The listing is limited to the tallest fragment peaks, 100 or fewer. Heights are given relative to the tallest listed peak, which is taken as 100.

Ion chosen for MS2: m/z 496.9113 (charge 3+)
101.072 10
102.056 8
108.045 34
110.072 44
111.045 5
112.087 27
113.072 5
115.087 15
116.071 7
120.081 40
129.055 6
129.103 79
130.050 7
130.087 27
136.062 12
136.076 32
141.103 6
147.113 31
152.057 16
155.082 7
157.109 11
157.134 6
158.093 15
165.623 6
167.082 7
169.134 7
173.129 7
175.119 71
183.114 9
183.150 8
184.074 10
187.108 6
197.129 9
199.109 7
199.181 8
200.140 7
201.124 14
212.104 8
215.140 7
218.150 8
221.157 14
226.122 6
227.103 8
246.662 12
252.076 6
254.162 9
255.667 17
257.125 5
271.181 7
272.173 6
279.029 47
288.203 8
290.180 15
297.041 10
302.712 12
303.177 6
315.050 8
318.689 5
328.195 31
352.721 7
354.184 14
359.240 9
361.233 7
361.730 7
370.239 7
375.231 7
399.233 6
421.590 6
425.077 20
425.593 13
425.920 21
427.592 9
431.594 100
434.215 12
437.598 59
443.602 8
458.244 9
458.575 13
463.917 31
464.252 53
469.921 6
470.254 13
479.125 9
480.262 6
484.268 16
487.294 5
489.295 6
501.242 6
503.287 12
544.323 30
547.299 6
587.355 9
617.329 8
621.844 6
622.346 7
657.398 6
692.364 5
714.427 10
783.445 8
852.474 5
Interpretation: RRKS[Phospho]S[Phospho]GLGQALR (confident)
Modifications: phosphorylation on S4 and phosphorylation on S5
Error: -0.2 ppm
Order not fixed by the main ion series: none
Fragment matches:
  175.119 y1 +R
  288.203 y2 +L
  359.240 y3 +A
  487.294 y4 +Q
  544.323 y5 +G
  657.398 y6 +L
  714.427 y7 +G
  157.109 b2^2 +RR
  221.157 b3^2 +K
  158.093 y1-NH3
  271.181 y2-NH3
  783.445 y8-H3PO4
  255.667 b4-H3PO4^2
  464.252 prec-H3PO4^3
  101.072 Q immonium
  112.087 R-NH3 immonium

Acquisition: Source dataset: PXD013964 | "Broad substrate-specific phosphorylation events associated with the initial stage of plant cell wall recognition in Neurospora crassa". The sample is from Neurospora crassa. The sample: strain: FGSC 2489; genotype: wild type; medium: Vogel's salts, pre-grown on 2% sucrose; treatment: D-xylose; dose: 2 mM; time: 2 minute; extract: IMAC phosphopeptide enrichment. The measurements were made on Q Exactive.